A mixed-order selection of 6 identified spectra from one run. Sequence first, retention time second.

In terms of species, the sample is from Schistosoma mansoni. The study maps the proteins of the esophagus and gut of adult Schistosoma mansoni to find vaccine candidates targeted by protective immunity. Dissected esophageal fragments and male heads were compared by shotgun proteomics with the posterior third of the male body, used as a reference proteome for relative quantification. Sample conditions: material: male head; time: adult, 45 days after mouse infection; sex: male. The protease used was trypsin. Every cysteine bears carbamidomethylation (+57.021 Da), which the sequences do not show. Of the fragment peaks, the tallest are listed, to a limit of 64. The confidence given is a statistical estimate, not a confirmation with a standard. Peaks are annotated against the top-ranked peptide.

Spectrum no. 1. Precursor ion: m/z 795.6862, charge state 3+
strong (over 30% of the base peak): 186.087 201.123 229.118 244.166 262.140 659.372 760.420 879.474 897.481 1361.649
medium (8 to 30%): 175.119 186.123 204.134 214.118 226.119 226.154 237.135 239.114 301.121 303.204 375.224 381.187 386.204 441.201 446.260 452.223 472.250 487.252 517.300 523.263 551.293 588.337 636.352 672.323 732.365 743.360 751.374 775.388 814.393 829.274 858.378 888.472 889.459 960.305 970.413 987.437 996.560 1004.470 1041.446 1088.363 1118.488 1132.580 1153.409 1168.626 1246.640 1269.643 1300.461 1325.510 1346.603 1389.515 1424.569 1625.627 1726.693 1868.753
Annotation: 186.087 b2 | 201.123 internal-LD-CO | 214.118 internal-AAA | 229.118 internal-LD | 237.135 internal-VH | 239.114 internal-HT | 262.140 y2 | 375.224 y3 | 381.187 internal-HTAA | 446.260 y4 | 517.300 y5 | 588.337 y6 | 659.372 y7 | 760.420 y8 | 829.274 b7 | 879.474 y9-H2O | 897.481 y9 | 960.305 b8 | 970.413 b18^2 | 996.560 y10 | 1088.363 b9 | 1168.626 y12 | 1300.461 b11-H2O | 1325.510 b12-CH4SO | 1389.515 b12 | 1424.569 b13-CH4SO | 1625.627 b14 | 1726.693 b15 | 1868.753 b17
Call: NADM(ox)HEDMQETAVHTAAAALDK (confidence 0.95)
Elution time: 86.9 minutes

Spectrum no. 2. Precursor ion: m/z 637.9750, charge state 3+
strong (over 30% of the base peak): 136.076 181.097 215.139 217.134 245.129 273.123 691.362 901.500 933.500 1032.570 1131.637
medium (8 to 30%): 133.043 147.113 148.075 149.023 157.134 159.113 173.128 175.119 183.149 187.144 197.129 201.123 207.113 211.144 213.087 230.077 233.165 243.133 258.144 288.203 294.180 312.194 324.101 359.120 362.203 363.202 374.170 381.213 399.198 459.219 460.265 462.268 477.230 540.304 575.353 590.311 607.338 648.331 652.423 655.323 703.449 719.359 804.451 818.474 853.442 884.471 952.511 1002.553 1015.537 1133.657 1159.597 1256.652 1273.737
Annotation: 133.043 C(cam) immonium | 136.076 Y immonium | 175.119 y1 | 324.101 b2 | 359.120 internal-EDN | 363.202 y3 | 462.268 y4 | 575.353 y5 | 607.338 y11-NH3^2 | 703.449 y6 | 818.474 y7 | 933.500 y8 | 1015.537 y9-NH3 | 1032.570 y9 | 1131.637 y10
Call: YCEDNVVVDDKLVTSR (confidence 0.99)
Elution time: 79.4 minutes

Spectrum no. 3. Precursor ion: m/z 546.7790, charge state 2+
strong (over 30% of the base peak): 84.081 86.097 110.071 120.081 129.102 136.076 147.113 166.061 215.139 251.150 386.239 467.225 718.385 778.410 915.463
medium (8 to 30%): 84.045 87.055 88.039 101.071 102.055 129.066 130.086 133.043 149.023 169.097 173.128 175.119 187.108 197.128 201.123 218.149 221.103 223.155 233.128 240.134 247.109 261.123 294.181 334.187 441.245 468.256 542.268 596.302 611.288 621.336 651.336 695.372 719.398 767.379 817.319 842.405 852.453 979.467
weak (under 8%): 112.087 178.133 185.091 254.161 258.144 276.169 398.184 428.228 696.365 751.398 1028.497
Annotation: 84.045 Q-NH3 immonium | 84.081 K-NH3 immonium | 86.097 L/I immonium | 101.071 Q immonium | 110.071 H immonium | 120.081 F immonium | 129.102 y1-H2O | 130.086 y1-NH3 | 147.113 y1 | 223.155 a2 | 251.150 b2 | 276.169 y2-H2O | 294.181 y2 | 334.187 b3-CH4SO | 398.184 b3 | 596.302 y5 | 695.372 y6 | 778.410 y7-CH4SO | 842.405 y7 | 915.463 y8-CH4SO | 979.467 y8
Call: IHM(ox)VSSQFK (confidence 0.99)
Elution time: 18.9 minutes

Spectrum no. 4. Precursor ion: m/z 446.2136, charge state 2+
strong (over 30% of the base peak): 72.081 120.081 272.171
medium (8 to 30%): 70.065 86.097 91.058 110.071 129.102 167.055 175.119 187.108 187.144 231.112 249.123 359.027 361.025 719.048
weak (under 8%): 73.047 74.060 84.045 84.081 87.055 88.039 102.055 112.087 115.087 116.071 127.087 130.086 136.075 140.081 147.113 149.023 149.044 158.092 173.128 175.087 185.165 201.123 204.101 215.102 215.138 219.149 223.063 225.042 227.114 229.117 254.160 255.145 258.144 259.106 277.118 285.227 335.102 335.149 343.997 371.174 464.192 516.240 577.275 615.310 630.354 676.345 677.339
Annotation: 70.065 P immonium | 72.081 V immonium | 84.045 E-H2O immonium | 88.039 D immonium | 102.055 a1 | 112.087 R-NH3 immonium | 120.081 F immonium | 158.092 y1-NH3 | 175.119 y1 | 201.123 internal-VE-CO | 229.117 internal-VE | 249.123 a2 | 254.160 y2-H2O | 255.145 y2-NH3 | 259.106 b2-H2O | 272.171 y2 | 277.118 b2 | 516.240 y4 | 615.310 y5
Call: EFVEDPR (confidence 0.95)
Elution time: 33.4 minutes

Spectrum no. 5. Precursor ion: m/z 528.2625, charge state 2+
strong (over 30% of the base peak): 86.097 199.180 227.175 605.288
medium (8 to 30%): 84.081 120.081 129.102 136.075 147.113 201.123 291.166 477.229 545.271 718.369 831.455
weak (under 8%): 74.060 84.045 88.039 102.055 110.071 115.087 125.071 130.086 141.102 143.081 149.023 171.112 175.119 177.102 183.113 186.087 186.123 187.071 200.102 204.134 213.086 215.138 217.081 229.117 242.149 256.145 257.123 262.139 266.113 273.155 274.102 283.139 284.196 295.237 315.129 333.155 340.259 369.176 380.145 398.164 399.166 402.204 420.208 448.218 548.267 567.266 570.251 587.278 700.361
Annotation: 84.081 K-NH3 immonium | 86.097 L/I immonium | 88.039 a1 | 129.102 y1-H2O | 130.086 y1-NH3 | 147.113 y1 | 213.086 b2 | 262.139 y2 | 266.113 b3-H2O | 283.139 internal-PAN | 398.164 b4 | 399.166 internal-PWD | 448.218 y3 | 545.271 y4
Call: DPANIPWDK (confidence 0.99)
Elution time: 74.5 minutes

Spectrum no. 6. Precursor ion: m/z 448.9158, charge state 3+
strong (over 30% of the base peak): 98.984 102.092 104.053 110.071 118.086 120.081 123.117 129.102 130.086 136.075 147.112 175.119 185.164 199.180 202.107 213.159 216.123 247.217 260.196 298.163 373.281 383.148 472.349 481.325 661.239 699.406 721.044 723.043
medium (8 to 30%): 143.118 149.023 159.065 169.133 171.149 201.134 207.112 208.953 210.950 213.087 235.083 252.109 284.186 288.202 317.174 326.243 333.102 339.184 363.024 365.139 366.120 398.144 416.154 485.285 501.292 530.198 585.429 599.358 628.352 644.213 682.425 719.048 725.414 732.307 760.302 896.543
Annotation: 104.053 M immonium | 110.071 H immonium | 129.102 y1-H2O | 130.086 y1-NH3 | 136.075 Y immonium | 147.112 y1 | 260.196 y2 | 326.243 internal-LVL | 365.139 b3-H2O | 366.120 b3-NH3 | 373.281 y3 | 383.148 b3 | 416.154 internal-HYD | 472.349 y4 | 530.198 internal-NHYD | 585.429 y5 | 644.213 b5-NH3 | 661.239 b5 | 732.307 a6 | 760.302 b6
Call: MNHYDVLVLIK (confidence 0.99)
Elution time: 108.7 minutes